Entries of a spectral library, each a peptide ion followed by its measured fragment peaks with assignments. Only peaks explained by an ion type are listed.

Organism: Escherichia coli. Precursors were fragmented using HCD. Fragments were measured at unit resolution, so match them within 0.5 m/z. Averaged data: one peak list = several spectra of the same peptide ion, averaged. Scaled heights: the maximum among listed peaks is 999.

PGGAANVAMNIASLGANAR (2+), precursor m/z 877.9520
175.1 93 y(1)
212.2 106 b(3)
255.1 94 a(4)
283.1 169 b(4)
326.1 93 a(5)
354.1 120 b(5)
451.2 105 b(6)-NH3
468.3 81 b(6)
488.3 79 y(5)
550.2 82 b(7)-NH3
567.3 215 b(7)
638.4 72 b(8)
688.3 143 y(7)
752.3 80 b(9)-NH3
759.4 307 y(8)
868.9 186 parent-H2O++
872.5 78 y(9)
968.5 92 y(10)-H2O or a(11)
986.5 232 y(10)
987.4 75 y(10) isotope
1117.6 246 y(11)
1188.7 999 y(12)
1189.7 103 y(12) isotope
1287.6 146 y(13)
1401.8 169 y(14)
1472.8 177 y(15)
Confidence: 99%